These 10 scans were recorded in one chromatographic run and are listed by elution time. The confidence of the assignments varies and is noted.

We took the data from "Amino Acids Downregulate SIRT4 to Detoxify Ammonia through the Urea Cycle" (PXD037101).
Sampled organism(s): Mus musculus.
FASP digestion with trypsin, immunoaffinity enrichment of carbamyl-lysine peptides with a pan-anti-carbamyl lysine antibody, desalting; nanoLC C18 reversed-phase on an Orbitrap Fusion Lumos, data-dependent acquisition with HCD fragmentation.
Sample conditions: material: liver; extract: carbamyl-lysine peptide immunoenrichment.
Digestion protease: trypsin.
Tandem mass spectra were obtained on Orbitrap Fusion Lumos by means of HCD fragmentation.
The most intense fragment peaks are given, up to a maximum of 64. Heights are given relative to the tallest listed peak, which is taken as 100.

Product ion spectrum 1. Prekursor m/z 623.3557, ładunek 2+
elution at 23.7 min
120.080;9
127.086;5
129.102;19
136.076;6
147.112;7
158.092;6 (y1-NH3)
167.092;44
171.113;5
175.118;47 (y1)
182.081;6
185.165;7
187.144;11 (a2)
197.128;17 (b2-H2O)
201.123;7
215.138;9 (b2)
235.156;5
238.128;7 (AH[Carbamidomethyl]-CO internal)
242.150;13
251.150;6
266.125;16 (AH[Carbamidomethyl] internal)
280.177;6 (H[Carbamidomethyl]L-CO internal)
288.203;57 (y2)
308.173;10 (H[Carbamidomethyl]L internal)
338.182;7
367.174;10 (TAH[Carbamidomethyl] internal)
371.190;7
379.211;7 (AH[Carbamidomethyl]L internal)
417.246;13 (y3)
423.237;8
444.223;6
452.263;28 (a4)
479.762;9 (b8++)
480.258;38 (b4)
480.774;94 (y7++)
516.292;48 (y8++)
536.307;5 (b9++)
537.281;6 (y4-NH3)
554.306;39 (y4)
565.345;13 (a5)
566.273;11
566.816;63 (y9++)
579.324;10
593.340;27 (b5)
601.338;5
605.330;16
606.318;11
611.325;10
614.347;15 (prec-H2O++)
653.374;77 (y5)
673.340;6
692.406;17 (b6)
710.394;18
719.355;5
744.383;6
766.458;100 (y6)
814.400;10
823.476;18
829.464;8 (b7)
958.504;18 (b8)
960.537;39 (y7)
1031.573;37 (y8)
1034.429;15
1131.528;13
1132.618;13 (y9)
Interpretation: ITAH[Carbamidomethyl]LVHELR
Reliability: 0.75
Neutral mass: 1244.697 Da

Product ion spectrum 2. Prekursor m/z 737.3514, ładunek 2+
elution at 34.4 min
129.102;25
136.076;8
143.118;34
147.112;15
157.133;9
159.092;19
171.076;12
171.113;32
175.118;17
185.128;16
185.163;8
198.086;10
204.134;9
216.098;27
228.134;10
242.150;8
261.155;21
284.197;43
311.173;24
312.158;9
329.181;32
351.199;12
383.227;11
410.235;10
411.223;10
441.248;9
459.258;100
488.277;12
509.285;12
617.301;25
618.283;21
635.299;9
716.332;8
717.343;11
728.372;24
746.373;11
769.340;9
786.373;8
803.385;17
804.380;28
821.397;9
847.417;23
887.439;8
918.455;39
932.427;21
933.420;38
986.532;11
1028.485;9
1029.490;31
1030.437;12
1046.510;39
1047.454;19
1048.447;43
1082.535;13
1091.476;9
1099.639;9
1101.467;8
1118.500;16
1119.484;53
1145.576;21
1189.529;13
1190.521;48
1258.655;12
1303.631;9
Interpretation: unassigned
Neutral mass: 1472.688 Da

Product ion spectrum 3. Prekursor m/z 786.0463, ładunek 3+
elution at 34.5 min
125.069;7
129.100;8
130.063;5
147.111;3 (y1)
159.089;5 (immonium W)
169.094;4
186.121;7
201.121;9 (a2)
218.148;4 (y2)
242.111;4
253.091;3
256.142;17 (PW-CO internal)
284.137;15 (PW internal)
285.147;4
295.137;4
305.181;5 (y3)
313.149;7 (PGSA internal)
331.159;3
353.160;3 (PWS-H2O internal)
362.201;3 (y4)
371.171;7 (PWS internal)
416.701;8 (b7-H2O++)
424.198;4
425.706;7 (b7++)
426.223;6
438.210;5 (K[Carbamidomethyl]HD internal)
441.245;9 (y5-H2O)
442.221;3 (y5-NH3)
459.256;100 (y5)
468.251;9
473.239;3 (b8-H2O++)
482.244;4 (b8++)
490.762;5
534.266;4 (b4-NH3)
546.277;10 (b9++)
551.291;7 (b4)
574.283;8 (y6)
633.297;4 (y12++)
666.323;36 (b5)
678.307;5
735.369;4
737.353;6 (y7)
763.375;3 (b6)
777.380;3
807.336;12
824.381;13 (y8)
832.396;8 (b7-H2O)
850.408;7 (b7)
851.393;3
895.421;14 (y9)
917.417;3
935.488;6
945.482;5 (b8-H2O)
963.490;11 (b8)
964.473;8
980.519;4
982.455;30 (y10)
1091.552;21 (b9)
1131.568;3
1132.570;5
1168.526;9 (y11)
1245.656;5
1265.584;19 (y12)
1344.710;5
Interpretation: DIK[Carbamidomethyl]HDPSLQPWSASYDPGSAK
Reliability: 0.50
Close rivals: [Carbamidomethyl]-DIKHDPSLQPWSASYDPGSAK (0.15); DIKH[Carbamidomethyl]DPSLQPWSASYDPGSAK (0.05)
The doubt is over which residue is modified.
Neutral mass: 2355.117 Da

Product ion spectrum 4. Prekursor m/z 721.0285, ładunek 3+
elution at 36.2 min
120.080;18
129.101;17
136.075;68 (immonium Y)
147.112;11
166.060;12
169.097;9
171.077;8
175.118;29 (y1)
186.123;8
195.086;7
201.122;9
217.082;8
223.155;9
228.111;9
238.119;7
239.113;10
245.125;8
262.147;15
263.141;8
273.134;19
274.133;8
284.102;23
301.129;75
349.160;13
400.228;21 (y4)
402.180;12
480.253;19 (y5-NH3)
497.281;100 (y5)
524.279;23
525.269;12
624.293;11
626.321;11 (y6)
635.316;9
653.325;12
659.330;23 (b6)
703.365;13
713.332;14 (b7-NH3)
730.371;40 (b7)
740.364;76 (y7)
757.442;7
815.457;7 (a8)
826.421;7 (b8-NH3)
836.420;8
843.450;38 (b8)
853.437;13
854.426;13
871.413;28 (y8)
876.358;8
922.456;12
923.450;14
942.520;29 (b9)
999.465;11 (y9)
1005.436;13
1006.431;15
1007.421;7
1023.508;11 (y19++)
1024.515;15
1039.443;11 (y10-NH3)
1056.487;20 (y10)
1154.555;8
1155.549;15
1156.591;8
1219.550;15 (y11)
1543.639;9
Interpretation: DATSK[Carbamidomethyl]VALVYGQMNEPPGAR
Reliability: 0.65
Close rivals: [Carbamidomethyl]-DATSKVALVYGQMNEPPGAR (0.10)
The doubt is over which residue is modified.
Neutral mass: 2160.064 Da

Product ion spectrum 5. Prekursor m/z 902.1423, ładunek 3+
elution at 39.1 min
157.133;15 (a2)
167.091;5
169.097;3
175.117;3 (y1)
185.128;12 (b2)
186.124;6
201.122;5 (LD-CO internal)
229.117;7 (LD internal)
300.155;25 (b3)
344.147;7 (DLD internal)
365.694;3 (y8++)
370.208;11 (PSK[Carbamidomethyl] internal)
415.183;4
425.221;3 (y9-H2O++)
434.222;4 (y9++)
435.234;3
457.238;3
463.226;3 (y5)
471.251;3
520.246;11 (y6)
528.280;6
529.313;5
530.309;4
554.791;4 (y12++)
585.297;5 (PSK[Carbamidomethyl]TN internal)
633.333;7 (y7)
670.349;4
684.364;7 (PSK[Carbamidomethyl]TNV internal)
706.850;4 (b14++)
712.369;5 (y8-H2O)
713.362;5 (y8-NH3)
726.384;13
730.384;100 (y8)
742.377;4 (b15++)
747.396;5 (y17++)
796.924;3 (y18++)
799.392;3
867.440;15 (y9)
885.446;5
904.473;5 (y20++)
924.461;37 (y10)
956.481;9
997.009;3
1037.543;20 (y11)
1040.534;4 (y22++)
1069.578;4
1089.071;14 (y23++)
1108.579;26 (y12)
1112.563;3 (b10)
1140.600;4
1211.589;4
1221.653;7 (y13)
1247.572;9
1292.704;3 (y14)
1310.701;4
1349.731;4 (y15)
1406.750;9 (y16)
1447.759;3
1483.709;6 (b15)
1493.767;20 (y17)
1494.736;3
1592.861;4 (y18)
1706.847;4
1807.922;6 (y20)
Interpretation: ALDLDPSK[Carbamidomethyl]TNVSGGAIALGHPLGGSGSR
Reliability: 0.70
Neutral mass: 2703.405 Da

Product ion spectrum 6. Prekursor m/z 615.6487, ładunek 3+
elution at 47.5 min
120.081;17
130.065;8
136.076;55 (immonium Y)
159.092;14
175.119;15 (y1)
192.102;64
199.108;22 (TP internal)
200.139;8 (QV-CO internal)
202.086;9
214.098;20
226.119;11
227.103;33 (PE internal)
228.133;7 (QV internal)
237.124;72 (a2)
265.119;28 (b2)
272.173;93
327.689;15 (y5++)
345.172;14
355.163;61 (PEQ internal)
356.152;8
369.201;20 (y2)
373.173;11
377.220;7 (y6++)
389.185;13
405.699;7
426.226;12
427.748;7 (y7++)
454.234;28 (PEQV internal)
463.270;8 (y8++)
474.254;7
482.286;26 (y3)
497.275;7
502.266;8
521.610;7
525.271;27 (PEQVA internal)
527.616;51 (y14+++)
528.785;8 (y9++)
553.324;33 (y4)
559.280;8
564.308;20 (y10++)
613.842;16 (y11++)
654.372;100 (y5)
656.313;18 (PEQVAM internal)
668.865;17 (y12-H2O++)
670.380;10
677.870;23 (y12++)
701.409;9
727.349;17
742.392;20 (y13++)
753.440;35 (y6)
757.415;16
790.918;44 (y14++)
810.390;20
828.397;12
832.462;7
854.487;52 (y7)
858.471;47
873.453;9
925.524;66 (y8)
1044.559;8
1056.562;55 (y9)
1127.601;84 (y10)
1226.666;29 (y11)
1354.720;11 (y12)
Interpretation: YTPEQVAMATVTALH[Carbamidomethyl]R
Reliability: 0.90
Monoisotopic mass: 1843.9251 Da; Cleavages seen: 14 of 15; Organism: Mus musculus; Neutral mass: 1843.924 Da

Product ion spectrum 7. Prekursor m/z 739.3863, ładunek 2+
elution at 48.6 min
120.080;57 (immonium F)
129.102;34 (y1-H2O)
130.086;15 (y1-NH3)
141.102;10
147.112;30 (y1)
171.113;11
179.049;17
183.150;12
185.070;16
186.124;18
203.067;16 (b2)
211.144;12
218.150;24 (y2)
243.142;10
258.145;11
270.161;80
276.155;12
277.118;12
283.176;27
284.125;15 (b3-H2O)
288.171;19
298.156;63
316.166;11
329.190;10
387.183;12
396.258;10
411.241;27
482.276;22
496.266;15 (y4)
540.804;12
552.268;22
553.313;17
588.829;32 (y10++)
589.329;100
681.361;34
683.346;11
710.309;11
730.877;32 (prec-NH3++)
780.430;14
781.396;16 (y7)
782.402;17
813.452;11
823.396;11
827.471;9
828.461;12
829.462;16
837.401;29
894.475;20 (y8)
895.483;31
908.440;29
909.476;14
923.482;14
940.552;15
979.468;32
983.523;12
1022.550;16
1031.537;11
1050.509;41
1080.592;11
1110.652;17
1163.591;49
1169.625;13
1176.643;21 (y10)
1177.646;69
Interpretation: DSVPK[Carbamidomethyl]LVADFMAK
Reliability: 0.75
Neutral mass: 1476.758 Da

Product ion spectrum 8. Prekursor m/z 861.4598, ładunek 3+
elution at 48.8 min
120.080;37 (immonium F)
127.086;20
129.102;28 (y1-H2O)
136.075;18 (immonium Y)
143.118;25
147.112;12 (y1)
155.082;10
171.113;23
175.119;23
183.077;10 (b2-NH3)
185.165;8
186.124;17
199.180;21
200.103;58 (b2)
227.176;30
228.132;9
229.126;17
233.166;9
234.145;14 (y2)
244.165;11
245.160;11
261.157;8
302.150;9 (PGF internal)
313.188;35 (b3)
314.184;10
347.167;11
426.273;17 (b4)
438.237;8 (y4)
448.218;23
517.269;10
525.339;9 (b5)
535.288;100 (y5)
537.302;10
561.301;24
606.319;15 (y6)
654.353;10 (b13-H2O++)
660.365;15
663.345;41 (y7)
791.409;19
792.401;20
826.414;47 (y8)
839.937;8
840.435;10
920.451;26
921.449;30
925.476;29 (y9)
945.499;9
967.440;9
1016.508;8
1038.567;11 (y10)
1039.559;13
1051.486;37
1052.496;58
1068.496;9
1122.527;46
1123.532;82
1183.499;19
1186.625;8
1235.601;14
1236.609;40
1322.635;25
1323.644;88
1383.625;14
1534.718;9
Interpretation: AQILVGVNKDEGTAFLVYGAPGFSK with an M+1 precursor
Reliability: 0.95
Monoisotopic mass: 2580.3588 Da; Cleavages seen: 13 of 24; Organism: Mus musculus; Neutral mass: 2581.358 Da (M+1 peak)

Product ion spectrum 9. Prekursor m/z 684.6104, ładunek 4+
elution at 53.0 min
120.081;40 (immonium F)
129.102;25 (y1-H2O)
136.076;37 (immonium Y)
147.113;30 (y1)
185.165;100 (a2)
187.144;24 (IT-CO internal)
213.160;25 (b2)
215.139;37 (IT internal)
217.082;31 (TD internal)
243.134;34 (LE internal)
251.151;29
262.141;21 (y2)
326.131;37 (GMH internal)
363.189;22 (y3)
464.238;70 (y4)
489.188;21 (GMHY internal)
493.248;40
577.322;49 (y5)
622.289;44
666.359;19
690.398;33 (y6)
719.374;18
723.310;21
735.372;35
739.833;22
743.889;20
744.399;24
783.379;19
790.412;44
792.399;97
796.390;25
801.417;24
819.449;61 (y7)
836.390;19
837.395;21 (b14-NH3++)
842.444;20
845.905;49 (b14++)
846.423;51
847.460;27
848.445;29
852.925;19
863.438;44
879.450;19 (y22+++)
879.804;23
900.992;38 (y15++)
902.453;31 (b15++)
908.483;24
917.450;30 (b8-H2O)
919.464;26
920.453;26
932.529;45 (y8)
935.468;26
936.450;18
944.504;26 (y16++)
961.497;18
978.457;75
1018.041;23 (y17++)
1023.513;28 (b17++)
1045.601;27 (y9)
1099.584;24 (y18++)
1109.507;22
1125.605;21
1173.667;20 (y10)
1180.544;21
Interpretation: VIGMHYFSPVDK[Carbamidomethyl]MQLLEIITTDK
Reliability: 0.70
Neutral mass: 2734.412 Da

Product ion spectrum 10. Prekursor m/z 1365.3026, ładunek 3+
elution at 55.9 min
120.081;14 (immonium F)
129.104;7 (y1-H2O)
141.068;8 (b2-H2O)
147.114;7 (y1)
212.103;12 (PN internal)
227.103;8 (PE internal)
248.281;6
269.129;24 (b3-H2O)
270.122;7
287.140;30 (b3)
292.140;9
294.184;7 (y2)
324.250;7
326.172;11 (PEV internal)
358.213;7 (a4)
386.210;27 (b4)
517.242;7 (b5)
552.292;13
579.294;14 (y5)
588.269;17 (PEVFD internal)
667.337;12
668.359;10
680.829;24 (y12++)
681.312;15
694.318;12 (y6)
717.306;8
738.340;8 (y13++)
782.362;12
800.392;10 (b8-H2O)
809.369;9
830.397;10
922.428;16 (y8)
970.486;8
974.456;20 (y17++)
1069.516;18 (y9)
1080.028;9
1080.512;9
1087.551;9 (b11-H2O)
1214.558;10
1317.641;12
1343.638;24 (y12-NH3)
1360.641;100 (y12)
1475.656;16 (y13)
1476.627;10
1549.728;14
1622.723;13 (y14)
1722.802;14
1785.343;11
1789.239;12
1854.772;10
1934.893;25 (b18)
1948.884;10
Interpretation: GTQVMTSLTSVLHDSTEFPNPEVFDPGHFLDDNGNFK with an M+1 precursor
Reliability: 0.70
Close rivals: GTQVMTSLTSVLHDSTEFPN[Deamidated]PEVFDPGHFLDDNGNFK (0.20)
The 1 Da shift has two readings: isotope or deamidation.
Neutral mass: 4092.886 Da (M+1 peak)